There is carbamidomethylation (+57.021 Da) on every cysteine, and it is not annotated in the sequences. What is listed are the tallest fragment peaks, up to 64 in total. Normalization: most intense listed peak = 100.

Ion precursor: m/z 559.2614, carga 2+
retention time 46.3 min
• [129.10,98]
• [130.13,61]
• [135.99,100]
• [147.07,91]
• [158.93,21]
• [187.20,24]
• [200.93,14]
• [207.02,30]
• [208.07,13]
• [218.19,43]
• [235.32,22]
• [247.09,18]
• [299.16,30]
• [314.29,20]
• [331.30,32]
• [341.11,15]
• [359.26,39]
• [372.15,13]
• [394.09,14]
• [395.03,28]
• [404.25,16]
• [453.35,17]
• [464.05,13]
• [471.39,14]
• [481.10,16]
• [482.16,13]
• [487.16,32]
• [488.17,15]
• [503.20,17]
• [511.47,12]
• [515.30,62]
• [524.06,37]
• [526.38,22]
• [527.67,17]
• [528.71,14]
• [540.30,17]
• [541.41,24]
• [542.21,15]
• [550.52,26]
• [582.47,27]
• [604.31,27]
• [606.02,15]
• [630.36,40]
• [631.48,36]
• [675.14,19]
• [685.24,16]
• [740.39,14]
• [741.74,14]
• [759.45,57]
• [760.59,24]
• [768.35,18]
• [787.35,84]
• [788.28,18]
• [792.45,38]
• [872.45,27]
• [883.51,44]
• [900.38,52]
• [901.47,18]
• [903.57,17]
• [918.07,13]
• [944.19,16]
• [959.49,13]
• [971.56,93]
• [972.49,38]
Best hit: unknown
Neutral mass: 1116.508 Da

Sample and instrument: Sample: Homo sapiens. Neuron-derived exosomes were immunocaptured with an L1CAM antibody from the plasma of Parkinson disease patients to set up a rapid characterization workflow. Label-free LC-MS/MS was used to check the reproducibility of the enrichment (replicate enrichments) and to profile the exosome proteins of individual Parkinson disease patients. Experimental condition: material: neuron-derived exosomes from blood plasma; clinical group: Parkinson disease; extract: L1CAM immunocapture, S-trap tryptic digest. Proteins were cut into peptides with trypsin. MS/MS on Orbitrap Fusion, fragmentation by HCD. MS2 resolution: low (0.5 m/z tolerance).